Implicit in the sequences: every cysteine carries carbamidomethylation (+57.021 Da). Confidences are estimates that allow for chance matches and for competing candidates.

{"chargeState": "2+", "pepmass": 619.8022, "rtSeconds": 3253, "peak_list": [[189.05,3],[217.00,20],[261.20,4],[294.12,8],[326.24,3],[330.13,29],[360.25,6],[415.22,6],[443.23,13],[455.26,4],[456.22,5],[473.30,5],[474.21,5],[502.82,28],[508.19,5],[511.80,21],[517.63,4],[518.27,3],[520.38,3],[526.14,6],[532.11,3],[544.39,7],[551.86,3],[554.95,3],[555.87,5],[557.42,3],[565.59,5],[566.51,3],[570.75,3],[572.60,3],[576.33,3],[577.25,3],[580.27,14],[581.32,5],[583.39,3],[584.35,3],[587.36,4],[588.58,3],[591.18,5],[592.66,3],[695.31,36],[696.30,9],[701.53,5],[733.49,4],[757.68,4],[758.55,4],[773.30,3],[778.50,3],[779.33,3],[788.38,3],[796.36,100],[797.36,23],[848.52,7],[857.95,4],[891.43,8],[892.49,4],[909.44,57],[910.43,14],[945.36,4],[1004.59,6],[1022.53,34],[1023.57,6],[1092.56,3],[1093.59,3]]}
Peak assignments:
189.05,a2
217.00,b2
294.12,y2
330.13,b3
415.22,a4
443.23,b4
455.26,y8 2+
502.82,y9-H2O 2+
511.80,y9 2+
544.39,b5
576.33,y10 2+
580.27,y5
581.32,y5 iso1
695.31,y6
696.30,y6 iso1
773.30,b7
796.36,y7
797.36,y7 iso1
891.43,y8-H2O
909.44,y8
910.43,y8 iso1
945.36,b9
1004.59,y9-H2O
1022.53,y9
1023.57,y9 iso1
1092.56,b10
Leading candidate: SEILTDNGDFK
Confidence in the match: high
Mods: none; Molecular formula: C53H83N13O21; Matched intensity: 76%; Cleavages seen: 9 of 10; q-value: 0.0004; Precursor neutral mass: 1237.590 Da

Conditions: Species listed for the study: Mesomycoplasma hyopneumoniae 232 and Mycoplasma feriruminatoris. Recorded for this sample: strain: 232; material: cells; medium: Hayflick medium without glucose with 0.5% sodium pyruvate; time: 48 h growth. Digestion: trypsin. Spectra from LTQ Orbitrap Velos, fragmentation method CID. MS2 resolution: low (0.5 m/z tolerance).